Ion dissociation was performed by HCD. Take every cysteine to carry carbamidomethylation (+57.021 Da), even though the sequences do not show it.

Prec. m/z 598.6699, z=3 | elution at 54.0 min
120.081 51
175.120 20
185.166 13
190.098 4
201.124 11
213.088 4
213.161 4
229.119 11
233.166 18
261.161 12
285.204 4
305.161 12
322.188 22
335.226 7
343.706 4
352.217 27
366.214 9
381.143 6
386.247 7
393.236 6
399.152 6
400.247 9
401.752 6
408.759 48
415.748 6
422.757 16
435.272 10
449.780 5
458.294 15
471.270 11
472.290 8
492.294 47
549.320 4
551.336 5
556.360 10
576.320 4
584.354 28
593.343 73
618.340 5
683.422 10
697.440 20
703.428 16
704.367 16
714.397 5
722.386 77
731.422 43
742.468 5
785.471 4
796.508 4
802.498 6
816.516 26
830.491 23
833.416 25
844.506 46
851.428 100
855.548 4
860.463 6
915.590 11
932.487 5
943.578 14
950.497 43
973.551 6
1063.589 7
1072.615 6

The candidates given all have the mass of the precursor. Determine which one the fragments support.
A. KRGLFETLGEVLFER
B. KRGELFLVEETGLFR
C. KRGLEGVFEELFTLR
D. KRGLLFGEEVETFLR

Option: B; peptide: KRGELFLVEETGLFR. The number of matched b and y ions is 5 for A, 19 for B, 3 for C and 3 for D.

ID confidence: very high
Assigned peaks: 851.428 = y7 | 722.386 = y6 | 593.343 = y5 | 120.081 = immonium F | 492.294 = y4 | 844.506 = b7 | 731.422 = b6 | 950.497 = y8 | 584.354 = b5 | 816.516 = a7 | 833.416 = y7-18 | 322.188 = y2 | 175.120 = y1 | 233.166 = int. LF-28 | 703.428 = a6 | 422.757 = b7^2+ | 943.578 = b8 | 185.166 = int. LV-28 | 305.161 = y2-17 | 261.161 = int. LF | 471.270 = b4 | 201.124 = int. VE-28 | 229.119 = int. VE | 556.360 = a5 | 435.272 = y3 | 366.214 = b6^2+ | 472.290 = b8^2+ | 1063.589 = y9 | 1072.615 = b9 | 932.487 = y8-18 | 714.397 = b6-17 | 213.161 = int. LV | 576.320 = y5-17 | 285.204 = b2